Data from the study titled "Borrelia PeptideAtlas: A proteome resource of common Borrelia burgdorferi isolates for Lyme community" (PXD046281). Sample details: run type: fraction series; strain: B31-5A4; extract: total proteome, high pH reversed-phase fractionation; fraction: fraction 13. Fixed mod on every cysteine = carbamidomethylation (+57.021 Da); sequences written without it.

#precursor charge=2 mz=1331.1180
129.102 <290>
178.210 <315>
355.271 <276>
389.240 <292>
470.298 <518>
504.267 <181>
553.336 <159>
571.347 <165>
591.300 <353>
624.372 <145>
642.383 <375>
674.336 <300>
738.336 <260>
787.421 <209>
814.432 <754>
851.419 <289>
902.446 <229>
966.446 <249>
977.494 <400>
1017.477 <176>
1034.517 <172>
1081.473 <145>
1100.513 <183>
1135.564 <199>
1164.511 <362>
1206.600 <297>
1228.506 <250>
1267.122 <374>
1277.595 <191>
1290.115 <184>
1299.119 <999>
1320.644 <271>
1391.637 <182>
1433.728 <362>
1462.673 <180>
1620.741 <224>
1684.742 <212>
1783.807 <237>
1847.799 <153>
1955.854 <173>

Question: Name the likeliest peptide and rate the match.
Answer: KLIDTAGDYGTANIM[Oxidation]DDIM[Oxidation]SDLEK, probability 99%

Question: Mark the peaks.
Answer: y3 at 389.240 | y4 at 504.267 | y5 at 591.300 | y6 at 738.336 | y7 at 851.419 | y8 at 966.446 | y9 at 1081.473 | y10 at 1228.506 | y15 at 1684.742 | y16 at 1847.799 | b3 at 355.271 | b4 at 470.298 | b5 at 571.347 | b6 at 642.383 | b8 at 814.432 | b9 at 977.494 | b10 at 1034.517 | b11 at 1135.564 | b12 at 1206.600 | b13 at 1320.644 | b14 at 1433.728 | y1-H2O at 129.102 | y6-CH4SO at 674.336 | y7-CH4SO at 787.421 | y8-CH4SO at 902.446 | y9-CH4SO at 1017.477 | y10-CH4SO at 1164.511 | y11-CH4SO at 1277.595 | y12-CH4SO at 1391.637 | y13-CH4SO at 1462.673 | y15-CH4SO at 1620.741 | y16-CH4SO at 1783.807 | y18-CH4SO at 1955.854 | b5-H2O at 553.336 | b6-H2O at 624.372 | parent-CH4SO(2+) at 1299.119

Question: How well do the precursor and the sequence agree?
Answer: The calculated m/z comes out at 1331.1171, for an error of +0.7 ppm.

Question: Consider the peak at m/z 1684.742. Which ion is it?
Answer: The peak at m/z 1684.742 is y15: the last 15 residues (GTANIMDDIMSDLEK), charge 1+.

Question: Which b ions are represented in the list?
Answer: b3, b4, b5, b6, b8, b9, b10, b11, b12, b13 and b14.